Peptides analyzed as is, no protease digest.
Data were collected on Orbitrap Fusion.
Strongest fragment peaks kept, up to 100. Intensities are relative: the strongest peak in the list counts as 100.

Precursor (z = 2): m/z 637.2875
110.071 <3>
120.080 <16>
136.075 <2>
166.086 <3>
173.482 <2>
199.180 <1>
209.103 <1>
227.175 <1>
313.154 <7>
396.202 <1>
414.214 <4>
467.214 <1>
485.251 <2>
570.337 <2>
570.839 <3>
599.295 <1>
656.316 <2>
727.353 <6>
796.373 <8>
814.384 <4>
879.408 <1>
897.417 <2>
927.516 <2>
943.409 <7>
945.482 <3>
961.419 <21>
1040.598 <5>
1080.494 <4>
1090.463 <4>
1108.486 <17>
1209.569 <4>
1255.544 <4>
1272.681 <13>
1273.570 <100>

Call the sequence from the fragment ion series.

Precursor: m/z 637.2875; charge: 2+; neutral mass: 1272.560 Da.

In the b series, reading runs from the N-terminus and begins at a proton (1.007):
b? 414.214: +413.207 = a gap that this step does not resolve
b? 485.251: +71.037 = A
b? 599.295: +114.044 = N
b? 656.316: +57.021 = G
b? 727.353: +71.037 = A
b? 814.384: +87.031 = S
b? 961.419: +147.035 = M(+15.99)
b? 1108.486: +147.067 = F
Delta mass, final b ion to full peptide (MH+ minus water): 147.07 = F

Reading, N- to C-terminus: <gap 413.207>ANGASM(ox)FF (unresolved stretches are given as masses).

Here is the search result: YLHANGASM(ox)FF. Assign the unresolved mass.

YLH weighs 413.206, for the gap of 413.207.
The whole peptide comes to 1272.560 Da, against 1272.560 measured.

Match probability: 99%
Marked peaks: y1+ = 166.09 | y2+ = 313.15 | b3+ = 414.21 | b4+ = 485.25 | b5+ = 599.30 | b6+ = 656.32 | b7+ = 727.35 | b8+ = 814.38 | b9+ = 961.42 | b10+ = 1108.49 | b3-H2O+ = 396.20 | b8-H2O+ = 796.37 | b9-CH4SO+ = 897.42 | b9-H2O+ = 943.41 | a10+ = 1080.49 | p+ = 1273.57 | internal HA = 209.10 | immonium H = 110.07 | immonium F = 120.08 | immonium Y = 136.08